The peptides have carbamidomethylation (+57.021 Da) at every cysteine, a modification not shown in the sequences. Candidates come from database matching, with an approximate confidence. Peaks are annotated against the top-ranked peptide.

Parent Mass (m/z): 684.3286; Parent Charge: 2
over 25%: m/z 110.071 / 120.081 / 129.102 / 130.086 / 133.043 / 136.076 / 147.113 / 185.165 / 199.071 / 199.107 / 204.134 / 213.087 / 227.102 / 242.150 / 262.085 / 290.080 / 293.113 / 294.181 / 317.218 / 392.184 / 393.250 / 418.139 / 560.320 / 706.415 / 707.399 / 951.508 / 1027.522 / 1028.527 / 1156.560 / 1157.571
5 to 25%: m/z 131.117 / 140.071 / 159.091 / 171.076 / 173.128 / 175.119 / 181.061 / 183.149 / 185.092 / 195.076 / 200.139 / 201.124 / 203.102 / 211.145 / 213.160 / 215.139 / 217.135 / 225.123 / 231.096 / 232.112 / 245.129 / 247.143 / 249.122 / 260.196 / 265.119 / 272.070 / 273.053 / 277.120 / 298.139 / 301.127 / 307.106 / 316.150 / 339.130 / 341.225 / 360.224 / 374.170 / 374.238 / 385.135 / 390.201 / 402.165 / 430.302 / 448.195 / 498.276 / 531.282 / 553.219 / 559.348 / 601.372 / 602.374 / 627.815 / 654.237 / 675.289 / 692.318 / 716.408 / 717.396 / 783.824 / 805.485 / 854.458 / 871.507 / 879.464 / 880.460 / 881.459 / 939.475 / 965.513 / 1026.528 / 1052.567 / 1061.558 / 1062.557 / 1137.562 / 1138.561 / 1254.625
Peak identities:
- 147.113: y1+ +K
- 204.134: y2+ +G
- 317.218: y3+ +L
- 430.302: y4+ +L
- 559.348: y5+ +E
- 706.415: y6+ +F
- 805.485: y7+ +V
- 965.513: y8+ +C
- 1137.562: y10+ +GD
- 231.096: b2+ +ET
- 129.102: y1-H2O+
- 130.086: y1-NH3+
- 213.087: b2-H2O+
- 385.135: b4-H2O+
- 203.102: a2+
- 120.081: imm F
- 133.043: imm C(cam)
- 1138.561: y10+ iso1
Match: ETGDCVFELLGK [99%]
Elemental formula: C59H94N14O21S
Calculated monoisotopic mass: 1366.6439 Da
Mass error: -0.9 ppm
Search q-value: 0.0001
Measured neutral mass: 1366.643 Da
Residues whose order the peaks leave open: E1-T2, G3-D4

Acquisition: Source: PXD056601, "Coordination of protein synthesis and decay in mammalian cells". Derived from Mus musculus. The protein sample was treated with trypsin for digestion. Spectra were recorded on Orbitrap Exploris 480 using HCD fragmentation.